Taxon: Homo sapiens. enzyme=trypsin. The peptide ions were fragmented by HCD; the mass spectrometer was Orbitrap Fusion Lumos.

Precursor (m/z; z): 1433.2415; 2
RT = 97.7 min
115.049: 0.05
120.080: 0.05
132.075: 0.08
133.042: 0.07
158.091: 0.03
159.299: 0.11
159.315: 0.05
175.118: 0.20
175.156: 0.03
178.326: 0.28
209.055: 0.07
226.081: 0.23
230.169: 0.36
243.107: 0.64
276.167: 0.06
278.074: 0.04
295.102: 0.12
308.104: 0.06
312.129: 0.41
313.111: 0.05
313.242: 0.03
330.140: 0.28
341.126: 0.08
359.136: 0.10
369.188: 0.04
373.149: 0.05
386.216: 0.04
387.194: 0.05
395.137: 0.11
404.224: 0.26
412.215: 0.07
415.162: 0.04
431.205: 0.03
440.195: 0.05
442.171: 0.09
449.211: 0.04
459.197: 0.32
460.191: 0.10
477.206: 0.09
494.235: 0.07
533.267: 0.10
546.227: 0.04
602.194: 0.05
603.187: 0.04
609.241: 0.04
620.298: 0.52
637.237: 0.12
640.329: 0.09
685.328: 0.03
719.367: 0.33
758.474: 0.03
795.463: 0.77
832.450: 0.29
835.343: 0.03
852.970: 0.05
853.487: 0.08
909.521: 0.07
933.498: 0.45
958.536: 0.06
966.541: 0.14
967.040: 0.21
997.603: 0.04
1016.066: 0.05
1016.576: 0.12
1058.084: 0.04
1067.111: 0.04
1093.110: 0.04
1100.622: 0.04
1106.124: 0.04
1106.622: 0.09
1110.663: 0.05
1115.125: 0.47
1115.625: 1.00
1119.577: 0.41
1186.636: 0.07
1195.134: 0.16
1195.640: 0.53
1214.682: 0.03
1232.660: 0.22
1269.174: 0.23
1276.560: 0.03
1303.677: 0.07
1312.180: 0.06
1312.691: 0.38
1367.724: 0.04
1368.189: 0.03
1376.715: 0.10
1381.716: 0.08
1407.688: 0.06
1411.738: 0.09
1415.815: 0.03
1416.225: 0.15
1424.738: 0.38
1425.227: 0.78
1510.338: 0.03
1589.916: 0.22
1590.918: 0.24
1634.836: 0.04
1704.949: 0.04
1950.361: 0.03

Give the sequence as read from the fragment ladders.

Converting the precursor at m/z 1433.2415 (2+) to neutral mass gives 2864.468 Da.

The y-ion series, read from the C-terminus, with a start of 19.018 (water plus a proton):
y1 175.118: +156.100 = R
y2 276.167: +101.049 = T
y3 404.224: +128.057 = Q
y4 533.267: +129.043 = E
y5 620.298: +87.031 = S
y6 719.367: +99.069 = V
y7 832.450: +113.083 = L/I
y8 933.498: +101.048 = T
y9 1119.577: +186.079 = W
y10 1232.660: +113.083 = L/I
y11 1589.916: +357.256 = K(+229.16)
y12 1704.949: +115.033 = D
End of the y ladder to MH+: 1160.53 = a stretch of undetermined residues

b ions: N-terminus first, starting mass one proton (1.007):
b2 243.107: +242.100 = perhaps N + Q (order unknown)
b3 330.140: +87.033 = S
b4 477.206: +147.066 = F
b5 637.237: +160.031 = C(+57.02)
b7 835.343: +198.106 = perhaps P + T (order unknown)
b(n) 1276.560: +441.217 = a stretch of undetermined residues

Joining the ladders at b 835.343 and y 1704.949: 326.19 = a stretch of undetermined residues

What the steps support is {242.100}SFC[Carbamidomethyl]{198.106}{326.19}DK[TMT6plex]LWTLVSEQTR; they leave the rest open. Read L as L or I.

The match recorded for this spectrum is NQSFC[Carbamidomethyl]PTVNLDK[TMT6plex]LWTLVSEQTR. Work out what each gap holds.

NQ weighs 242.102, for the gap of 242.100.
PT weighs 198.100, for the gap of 198.106.
VNL weighs 326.195, for the gap of 326.19.
Calculated mass 2864.469 Da; observed 2864.468 Da.

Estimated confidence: 0.99
Annotated peaks: 175.118 y1, 276.167 y2, 404.224 y3, 533.267 y4, 620.298 y5, 719.367 y6, 832.450 y7, 933.498 y8, 1119.577 y9, 1232.660 y10, 1589.916 y11, 795.463 y11(2+), 1704.949 y12, 852.970 y12(2+), 909.521 y13(2+), 966.541 y14(2+), 1016.066 y15(2+), 1115.125 y17(2+), 1195.134 y18(2+), 1312.180 y20(2+), 243.107 b2, 330.140 b3, 477.206 b4, 637.237 b5, 835.343 b7, 1276.560 b11, 158.091 y1-NH3, 386.216 y3-H2O, 387.194 y3-NH3, 1058.084 y16-NH3(2+), 1106.124 y17-H2O(2+), 1106.622 y17-NH3(2+), 1186.636 y18-NH3(2+), 1303.677 y20-NH3(2+), 226.081 b2-NH3, 312.129 b3-H2O, 313.111 b3-NH3, 459.197 b4-H2O, 449.211 a4, 609.241 a5, 1424.738 precursor-NH3(2+), 308.104 int FC[Carbamidomethyl], 341.126 int C[Carbamidomethyl]PT-H2O, 359.136 int C[Carbamidomethyl]PT, 395.137 int SFC[Carbamidomethyl], 412.215 int PTVN, 640.329 int PTVNLD, 758.474 int K[TMT6plex]LWT, 120.080 imm(F), 133.042 imm(C(cam)), 230.169 tag ion, 967.040 y14(2+) isotope, 1016.576 y15(2+) isotope, 1115.625 y17(2+) isotope, 1590.918 y11 isotope